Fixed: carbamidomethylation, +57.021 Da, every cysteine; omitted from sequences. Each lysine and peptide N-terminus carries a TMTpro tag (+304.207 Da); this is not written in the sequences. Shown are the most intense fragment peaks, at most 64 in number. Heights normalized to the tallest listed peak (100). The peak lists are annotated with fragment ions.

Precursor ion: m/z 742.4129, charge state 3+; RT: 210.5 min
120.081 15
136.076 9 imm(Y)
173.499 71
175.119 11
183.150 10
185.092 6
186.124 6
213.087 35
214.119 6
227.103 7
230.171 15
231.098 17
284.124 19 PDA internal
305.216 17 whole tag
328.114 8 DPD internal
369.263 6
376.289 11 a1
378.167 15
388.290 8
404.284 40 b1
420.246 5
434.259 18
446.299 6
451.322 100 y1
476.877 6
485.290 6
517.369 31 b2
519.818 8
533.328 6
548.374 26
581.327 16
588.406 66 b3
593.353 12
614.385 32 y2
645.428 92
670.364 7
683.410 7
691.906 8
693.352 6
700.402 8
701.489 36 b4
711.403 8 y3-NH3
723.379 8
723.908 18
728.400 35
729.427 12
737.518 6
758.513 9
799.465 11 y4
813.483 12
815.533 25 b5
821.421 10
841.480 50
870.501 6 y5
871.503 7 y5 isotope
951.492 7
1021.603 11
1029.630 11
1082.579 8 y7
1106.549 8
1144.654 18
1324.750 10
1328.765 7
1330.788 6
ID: VIAINVNDPDAANYK, 90%
Molecular formula: C87[13C]14H163N21[15N]4O30 | Error: -8.1 ppm | Matched intensity: 38% | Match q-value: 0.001 | Protein: inorganic diphosphatase (Ppa1, Q3UA53) | Observed mass: 2224.217 Da

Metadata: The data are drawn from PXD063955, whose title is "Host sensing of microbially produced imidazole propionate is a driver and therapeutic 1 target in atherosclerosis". The analysed material came from Mus musculus. Protease for the digest: trypsin. Spectra were recorded on Orbitrap Fusion using HCD fragmentation.